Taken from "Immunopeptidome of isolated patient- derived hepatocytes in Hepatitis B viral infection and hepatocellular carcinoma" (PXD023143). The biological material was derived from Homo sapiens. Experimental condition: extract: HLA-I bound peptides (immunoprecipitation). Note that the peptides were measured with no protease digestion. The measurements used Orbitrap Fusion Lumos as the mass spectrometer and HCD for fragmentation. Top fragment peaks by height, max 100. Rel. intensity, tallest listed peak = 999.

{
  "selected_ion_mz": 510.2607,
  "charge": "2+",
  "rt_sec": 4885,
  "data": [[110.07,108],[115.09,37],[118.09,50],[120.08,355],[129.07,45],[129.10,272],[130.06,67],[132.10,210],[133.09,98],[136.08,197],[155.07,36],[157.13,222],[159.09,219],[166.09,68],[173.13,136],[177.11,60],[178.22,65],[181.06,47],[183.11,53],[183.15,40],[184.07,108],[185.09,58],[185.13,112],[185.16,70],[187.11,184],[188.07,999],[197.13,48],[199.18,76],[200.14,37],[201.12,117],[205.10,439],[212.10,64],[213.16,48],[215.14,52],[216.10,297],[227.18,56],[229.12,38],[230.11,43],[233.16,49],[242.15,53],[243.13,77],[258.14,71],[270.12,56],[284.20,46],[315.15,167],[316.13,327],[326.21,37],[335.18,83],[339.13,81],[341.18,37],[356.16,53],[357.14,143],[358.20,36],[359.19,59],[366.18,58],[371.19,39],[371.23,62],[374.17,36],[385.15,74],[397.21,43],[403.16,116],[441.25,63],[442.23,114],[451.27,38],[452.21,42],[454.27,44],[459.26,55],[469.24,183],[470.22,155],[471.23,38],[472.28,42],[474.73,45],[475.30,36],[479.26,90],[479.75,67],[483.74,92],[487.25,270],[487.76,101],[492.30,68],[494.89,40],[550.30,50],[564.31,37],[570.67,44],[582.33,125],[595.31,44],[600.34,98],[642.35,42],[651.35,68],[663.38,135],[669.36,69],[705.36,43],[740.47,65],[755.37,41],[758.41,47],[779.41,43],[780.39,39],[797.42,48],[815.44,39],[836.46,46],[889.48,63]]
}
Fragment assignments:
| m/z | ion |
|---|---|
| 205.10 | y1 |
| 230.11 | b2 |
| 374.17 | b4 |
| 487.25 | b5 |
| 600.34 | b6 |
| 815.44 | b8 |
| 315.15 | y2-H2O |
| 316.13 | y2-NH3 |
| 403.16 | y3-NH3 |
| 212.10 | b2-H2O |
| 356.16 | b4-H2O |
| 357.14 | b4-NH3 |
| 469.24 | b5-H2O |
| 470.22 | b5-NH3 |
| 582.33 | b6-H2O |
| 669.36 | b7-H2O |
| 797.42 | b8-H2O |
| 459.26 | a5 |
| 258.14 | internal-SGL |
| 284.20 | internal-GLL |
| 359.19 | internal-TSGL |
| 371.23 | internal-SGLL |
| 159.09 | imm W |
ID: QTSGLLSQW (99%)
PTMs: none; Calculated monoisotopic mass: 1018.5084 Da; Bonds covered: 5 of 8; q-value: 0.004; Neutral mass: 1018.507 Da; Stretches of unproven order: Q1-T2, S3-G4, S7-Q8